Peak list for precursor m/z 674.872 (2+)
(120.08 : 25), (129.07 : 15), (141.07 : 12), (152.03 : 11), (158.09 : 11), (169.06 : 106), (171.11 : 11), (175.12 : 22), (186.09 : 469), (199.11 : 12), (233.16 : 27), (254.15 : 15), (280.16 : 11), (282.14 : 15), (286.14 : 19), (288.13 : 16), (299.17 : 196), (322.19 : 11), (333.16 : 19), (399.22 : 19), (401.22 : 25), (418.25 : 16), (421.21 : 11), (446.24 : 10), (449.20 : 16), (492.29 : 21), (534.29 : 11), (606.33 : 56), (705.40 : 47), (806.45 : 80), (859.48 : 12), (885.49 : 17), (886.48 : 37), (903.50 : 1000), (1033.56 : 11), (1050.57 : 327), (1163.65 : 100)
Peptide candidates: {"GQIFPTVNGLFR": "confident, 99%"}
Explained intensity: 91% | Bond coverage: 9 of 11 | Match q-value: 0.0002
Marked peaks: [(175.12, "y1"), (322.19, "y2"), (492.29, "y4"), (606.33, "y5"), (705.40, "y6"), (806.45, "y7"), (903.50, "y8"), (1050.57, "y9"), (1163.65, "y10"), (186.09, "b2"), (299.17, "b3"), (446.24, "b4"), (418.25, "y3-NH3"), (885.49, "y8-H2O"), (886.48, "y8-NH3"), (169.06, "b2-NH3"), (282.14, "b3-NH3"), (158.09, "a2"), (171.11, "internal GL"), (199.11, "internal PT"), (120.08, "immonium F")]

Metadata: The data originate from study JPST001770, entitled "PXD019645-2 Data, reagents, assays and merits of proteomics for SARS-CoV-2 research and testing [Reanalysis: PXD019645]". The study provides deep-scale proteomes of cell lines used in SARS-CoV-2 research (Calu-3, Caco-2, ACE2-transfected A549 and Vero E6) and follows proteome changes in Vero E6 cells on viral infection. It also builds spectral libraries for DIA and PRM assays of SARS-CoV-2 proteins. Digestion protease: trypsin. Acquired on Orbitrap Fusion Lumos.